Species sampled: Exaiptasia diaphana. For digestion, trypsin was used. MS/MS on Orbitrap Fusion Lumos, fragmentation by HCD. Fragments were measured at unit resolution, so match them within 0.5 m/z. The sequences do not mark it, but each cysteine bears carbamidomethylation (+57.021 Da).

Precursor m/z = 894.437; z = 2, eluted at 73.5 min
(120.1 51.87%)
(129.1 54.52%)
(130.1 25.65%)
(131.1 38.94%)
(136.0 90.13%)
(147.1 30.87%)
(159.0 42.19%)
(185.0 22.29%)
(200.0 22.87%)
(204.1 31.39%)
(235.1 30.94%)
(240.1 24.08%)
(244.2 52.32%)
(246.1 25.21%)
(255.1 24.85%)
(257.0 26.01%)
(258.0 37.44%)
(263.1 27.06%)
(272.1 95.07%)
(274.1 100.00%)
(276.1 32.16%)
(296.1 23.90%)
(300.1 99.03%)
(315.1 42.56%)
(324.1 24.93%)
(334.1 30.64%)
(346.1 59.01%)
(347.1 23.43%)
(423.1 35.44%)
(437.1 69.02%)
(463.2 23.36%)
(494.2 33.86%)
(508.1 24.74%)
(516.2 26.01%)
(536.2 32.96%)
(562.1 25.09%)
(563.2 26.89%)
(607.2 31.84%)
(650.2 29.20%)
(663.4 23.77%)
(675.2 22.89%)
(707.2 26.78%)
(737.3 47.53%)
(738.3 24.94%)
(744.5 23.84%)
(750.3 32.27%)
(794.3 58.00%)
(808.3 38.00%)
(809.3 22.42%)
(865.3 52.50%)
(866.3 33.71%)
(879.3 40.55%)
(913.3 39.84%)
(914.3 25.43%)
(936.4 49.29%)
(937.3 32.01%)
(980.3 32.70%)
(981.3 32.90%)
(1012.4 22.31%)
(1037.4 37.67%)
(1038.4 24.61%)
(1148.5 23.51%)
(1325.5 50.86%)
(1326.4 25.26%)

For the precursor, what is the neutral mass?
A neutral mass of 1786.859 Da follows from (m/z − 1.00728) × 2.

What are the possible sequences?
WLYPSEVYGTSNFPK (99%)

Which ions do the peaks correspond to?
120.1 -> imm(F), 129.1 -> y1-H2O, 136.0 -> imm(Y), 147.1 -> y1, 244.2 -> y2, 272.1 -> a2, 300.1 -> b2, 463.2 -> b3, 663.4 -> y12 2+, 675.2 -> y6-H2O, 750.3 -> y7, 913.3 -> y8, 914.3 -> y8 M+1, 1012.4 -> y9, 1325.5 -> y12, 1326.4 -> y12 M+1

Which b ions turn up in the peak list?
b2 and b3.